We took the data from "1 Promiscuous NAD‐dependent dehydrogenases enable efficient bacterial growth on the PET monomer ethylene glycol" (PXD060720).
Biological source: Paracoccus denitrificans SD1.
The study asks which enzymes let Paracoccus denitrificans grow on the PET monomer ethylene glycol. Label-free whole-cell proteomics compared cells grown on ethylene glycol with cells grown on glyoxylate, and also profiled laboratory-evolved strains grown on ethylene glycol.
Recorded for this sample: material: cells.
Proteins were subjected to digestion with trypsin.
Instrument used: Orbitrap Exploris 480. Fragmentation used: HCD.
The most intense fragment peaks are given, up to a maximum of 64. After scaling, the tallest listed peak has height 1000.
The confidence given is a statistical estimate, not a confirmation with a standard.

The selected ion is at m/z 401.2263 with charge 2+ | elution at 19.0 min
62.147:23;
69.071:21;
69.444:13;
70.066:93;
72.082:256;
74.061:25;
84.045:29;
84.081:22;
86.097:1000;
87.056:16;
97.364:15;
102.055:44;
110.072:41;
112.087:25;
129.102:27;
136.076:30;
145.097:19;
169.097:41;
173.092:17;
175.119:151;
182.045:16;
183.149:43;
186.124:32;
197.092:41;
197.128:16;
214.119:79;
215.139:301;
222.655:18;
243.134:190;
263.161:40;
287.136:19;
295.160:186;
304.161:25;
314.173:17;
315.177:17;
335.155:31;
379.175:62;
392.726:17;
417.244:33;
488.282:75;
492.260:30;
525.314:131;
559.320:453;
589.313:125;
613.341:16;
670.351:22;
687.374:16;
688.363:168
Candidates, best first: {"IEAAIER": 0.50, "IEAALER": 0.50}
Mass alone cannot separate the I and L versions.
Observed mass: 800.438 Da
What each peak is for the first candidate: imm. E-H2O = 84.045 | imm. L/I = 86.097 | imm. E = 102.055 | imm. R-NH3 = 112.087 | y1 = 175.119 | a2 = 215.139 | b2 = 243.134 | y2-NH3 = 287.136 | y2 = 304.161 | b3 = 314.173 | y3 = 417.244 | y4 = 488.282 | y5 = 559.320 | y6-H2O = 670.351 | y6 = 688.363